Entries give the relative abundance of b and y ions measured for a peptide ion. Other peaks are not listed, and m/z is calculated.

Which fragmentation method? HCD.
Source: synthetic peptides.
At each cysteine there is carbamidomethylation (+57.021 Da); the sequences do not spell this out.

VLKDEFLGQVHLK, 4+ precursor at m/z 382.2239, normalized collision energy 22
147.11 0.050 "y1"
199.13 0.015 "y3^2+"
213.16 0.044 "b2"
228.64 0.005 "b4^2+"
248.67 0.017 "y4^2+"
260.20 0.078 "y2"
265.50 0.031 "y7^3+"
293.17 0.013 "b5^2+"
312.70 0.024 "y5^2+"
314.52 0.030 "y8^3+"
341.21 0.392 "y6^2+"
366.70 0.022 "b6^2+"
397.26 0.111 "y3"
397.75 0.318 "y7^2+"
438.58 0.350 "y11^3+"
456.28 0.011 "b4"
471.28 0.091 "y8^2+"
476.27 1.000 "y12^3+"
496.32 0.181 "y4"
515.78 0.021 "b9^2+"
535.80 0.012 "y9^2+"
585.32 0.092 "b5"
593.32 0.164 "y10^2+"
624.38 0.086 "y5"
657.36 0.109 "y11^2+"
681.40 0.485 "y6"
732.39 0.114 "b6"
794.49 0.056 "y7"
845.48 0.005 "b7"
941.56 0.014 "y8"
1030.56 0.007 "b9"

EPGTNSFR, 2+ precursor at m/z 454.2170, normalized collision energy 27
175.12 0.185 "y1"
227.10 0.012 "b2"
262.13 0.023 "y4^2+"
312.66 0.049 "y5^2+"
322.19 0.231 "y2"
341.17 0.034 "y6^2+"
389.70 0.289 "y7^2+"
409.22 0.884 "y3"
523.26 1.000 "y4"
624.31 0.109 "y5"
681.33 0.849 "y6"

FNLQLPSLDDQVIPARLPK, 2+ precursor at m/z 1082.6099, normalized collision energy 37
244.17 0.117 "y2"
262.12 1.000 "b2"
375.20 0.404 "b3"
503.26 0.109 "b4"
616.35 0.055 "b5"
681.44 0.646 "y6"
774.94 0.052 "y14^2+"
794.52 0.164 "y7"
893.59 0.073 "y8"
1021.65 0.385 "y9"
1136.68 0.258 "y10"
1251.71 0.061 "y11"
1451.82 0.087 "y13"
1548.87 0.756 "y14"
1661.96 0.089 "y15"

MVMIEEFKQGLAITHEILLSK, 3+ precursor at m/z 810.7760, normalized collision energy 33
147.11 0.172 "y1"
231.12 1.000 "b2"
234.14 0.310 "y2"
347.23 0.140 "y3"
362.16 0.487 "b3"
420.25 0.070 "y7^2+"
460.31 0.123 "y4"
470.78 0.126 "y8^2+"
475.24 0.119 "b4"
573.40 0.088 "y5"
597.29 0.059 "b10^2+"
702.44 0.162 "y6"
775.97 0.096 "y14^2+"
839.50 0.191 "y7"
849.50 0.150 "y15^2+"
914.02 0.199 "y16^2+"
940.55 0.292 "y8"
978.54 0.382 "y17^2+"
1035.09 0.321 "y18^2+"
1053.63 0.130 "y9"
1100.61 0.368 "y19^2+"
1124.67 0.167 "y10"
1294.77 0.193 "y12"

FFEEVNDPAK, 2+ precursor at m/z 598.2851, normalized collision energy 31
147.11 0.133 "y1"
295.14 0.335 "b2"
315.20 0.742 "y3"
544.27 0.228 "y5"
553.23 0.102 "b4"
643.34 0.308 "y6"
772.38 0.499 "y7"
901.43 1.000 "y8"
1048.49 0.271 "y9"

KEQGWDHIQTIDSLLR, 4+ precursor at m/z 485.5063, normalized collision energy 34
175.12 0.888 "y1"
201.15 0.035 "y3^2+"
258.14 0.065 "b2"
288.20 0.969 "y2"
386.20 0.085 "b3"
401.29 0.482 "y3"
441.20 0.604 "b7^2+"
443.22 0.038 "b4"
488.32 1.000 "y4"
497.74 0.353 "b8^2+"
561.77 0.789 "b9^2+"
612.29 0.440 "b10^2+"
629.30 0.050 "b5"
726.35 0.044 "b12^2+"
744.33 0.120 "b6"
881.39 0.262 "b7"
994.47 0.198 "b8"

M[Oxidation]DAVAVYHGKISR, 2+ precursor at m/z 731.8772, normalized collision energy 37
175.12 0.127 "y1"
262.15 0.094 "y2"
263.07 0.795 "b2"
334.11 0.819 "b3"
349.21 0.116 "y6^2+"
375.24 0.071 "y3"
430.74 0.080 "y7^2+"
433.18 0.153 "b4"
480.27 0.052 "y8^2+"
503.33 0.056 "y4"
504.21 0.125 "b5"
515.79 0.123 "y9^2+"
560.35 0.410 "y5"
565.33 0.062 "y10^2+"
600.85 0.112 "y11^2+"
603.28 0.032 "b6"
697.41 0.501 "y6"
860.47 0.777 "y7"
959.54 0.542 "y8"
1030.58 1.000 "y9"
1129.65 0.339 "y10"
1200.68 0.132 "y11"
1315.71 0.046 "y12"

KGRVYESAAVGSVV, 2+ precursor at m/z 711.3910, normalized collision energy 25
217.15 0.121 "y2"
304.19 0.022 "y3"
361.21 0.069 "y4"
441.29 0.018 "b4"
460.28 0.106 "y5"
481.76 0.173 "b9^2+"
531.29 0.518 "b10^2+"
559.80 0.255 "b11^2+"
603.32 0.980 "b12^2+"
604.36 0.026 "b5"
652.85 1.000 "b13^2+"
689.38 0.017 "y8"
733.40 0.057 "b6"
891.47 0.080 "b8"
962.51 0.229 "b9"
1061.57 0.256 "b10"
1118.60 0.072 "b11"
1205.63 0.090 "b12"
1293.68 0.040 "y13"

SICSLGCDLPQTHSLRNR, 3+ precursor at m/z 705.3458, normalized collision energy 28
175.12 0.068 "y1"
201.12 0.110 "b2"
361.15 0.106 "b3"
554.80 0.087 "y9^2+"
611.34 0.289 "y10^2+"
668.86 0.079 "y11^2+"
748.87 0.175 "y12^2+"
777.38 1.000 "y13^2+"
833.93 0.269 "y14^2+"
877.44 0.595 "y15^2+"
913.44 0.036 "b16^2+"
957.46 0.866 "y16^2+"

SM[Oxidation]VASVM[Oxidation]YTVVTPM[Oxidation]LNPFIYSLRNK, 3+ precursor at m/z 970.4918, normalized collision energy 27
235.07 1.000 "b2"
334.14 0.709 "b3"
405.18 0.343 "b4"
569.32 0.159 "y9^2+"
617.37 0.099 "y5"
780.44 0.238 "y6"
804.93 0.566 "y13^2+"
855.46 0.479 "y14^2+"
904.99 0.113 "y15^2+"
954.52 0.158 "y16^2+"
1005.05 0.228 "y17^2+"
1086.58 0.229 "y18^2+"
1137.64 0.278 "y9"
1160.10 0.386 "y19^2+"
1209.63 0.161 "y20^2+"
1251.68 0.146 "y10"
1253.15 0.551 "y21^2+"
1288.67 0.478 "y22^2+"
1608.86 0.296 "y13"

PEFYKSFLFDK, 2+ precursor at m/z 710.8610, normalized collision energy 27
147.11 0.278 "y1"
227.10 1.000 "b2"
262.14 0.389 "y2"
374.17 0.459 "b3"
409.21 0.279 "y3"
442.75 0.020 "y7^2+"
506.76 0.014 "b8^2+"
522.29 0.121 "y4"
524.28 0.027 "y8^2+"
537.23 0.155 "b4"
580.29 0.011 "b9^2+"
597.81 0.542 "y9^2+"
637.81 0.135 "b10^2+"
662.33 0.336 "y10^2+"
665.33 0.142 "b5"
669.36 0.111 "y5"
752.36 0.046 "b6"
756.39 0.475 "y6"
884.49 0.364 "y7"
899.43 0.051 "b7"
1012.51 0.140 "b8"
1047.55 0.365 "y8"
1159.58 0.131 "b9"
1194.62 0.601 "y9"
1274.61 0.142 "b10"
1323.66 0.136 "y10"

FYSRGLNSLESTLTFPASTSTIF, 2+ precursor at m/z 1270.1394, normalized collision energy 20
279.17 0.022 "y2"
554.27 0.023 "b4"
568.30 0.035 "y5"
655.33 0.031 "y6"
724.38 0.059 "b6"
823.42 1.000 "y8"
838.42 0.032 "b7"
942.98 0.039 "b17^2+"
970.49 0.229 "y9"
986.49 0.022 "b18^2+"
1037.02 0.055 "b19^2+"
1038.54 0.096 "b9"
1071.54 0.153 "y10"
1115.07 0.034 "y21^2+"
1131.06 0.111 "b21^2+"
1167.58 0.094 "b10"
1184.62 0.030 "y11"
1187.60 0.274 "b22^2+"
1254.61 0.053 "b11"
1285.67 0.028 "y12"
1355.66 0.049 "b12"
1372.70 0.043 "y13"
1468.74 0.141 "b13"
1501.74 0.026 "y14"
1569.79 0.175 "b14"
1716.86 0.552 "b15"
1813.91 0.023 "b16"
1884.95 0.027 "b17"
1971.98 0.027 "b18"

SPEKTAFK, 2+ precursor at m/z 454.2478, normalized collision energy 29
147.11 0.537 "y1"
185.09 0.207 "b2"
294.18 0.123 "y2"
297.68 0.010 "y5^2+"
314.13 0.065 "b3"
362.21 0.014 "y6^2+"
365.22 0.045 "y3"
410.73 1.000 "y7^2+"
442.23 0.037 "b4"
466.27 0.176 "y4"
543.28 0.053 "b5"
594.36 0.230 "y5"
614.31 0.073 "b6"
723.40 0.390 "y6"
820.46 0.068 "y7"